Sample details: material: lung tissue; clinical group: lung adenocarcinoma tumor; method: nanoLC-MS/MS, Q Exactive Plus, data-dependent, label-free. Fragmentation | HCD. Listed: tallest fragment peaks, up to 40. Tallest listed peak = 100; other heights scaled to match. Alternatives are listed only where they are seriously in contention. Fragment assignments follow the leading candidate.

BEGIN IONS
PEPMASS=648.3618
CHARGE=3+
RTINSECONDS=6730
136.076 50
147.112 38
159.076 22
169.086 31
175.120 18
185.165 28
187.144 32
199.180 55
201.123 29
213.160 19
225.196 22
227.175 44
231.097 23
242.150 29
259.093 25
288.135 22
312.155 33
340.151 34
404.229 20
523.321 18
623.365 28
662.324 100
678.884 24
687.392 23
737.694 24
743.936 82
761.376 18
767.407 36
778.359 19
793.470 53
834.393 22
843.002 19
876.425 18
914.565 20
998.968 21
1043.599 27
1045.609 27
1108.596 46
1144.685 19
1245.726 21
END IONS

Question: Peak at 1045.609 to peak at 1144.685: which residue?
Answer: They sit 99.076 apart, and that matches valine (V) (residue mass 99.068).

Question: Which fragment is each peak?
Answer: y1 = 147.112; y8 = 914.565; y9 = 1045.609; y10 = 1144.685; y11 = 1245.726; y11^2 = 623.365; y12^2 = 687.392; y13^2 = 743.936; y14^2 = 793.470; y15^2 = 843.002; b2 = 259.093; y12-NH3^2 = 678.884; b3-H2O = 340.151; a2 = 231.097

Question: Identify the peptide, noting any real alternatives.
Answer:
* EEVVLQTVMKDILQAVK (90%)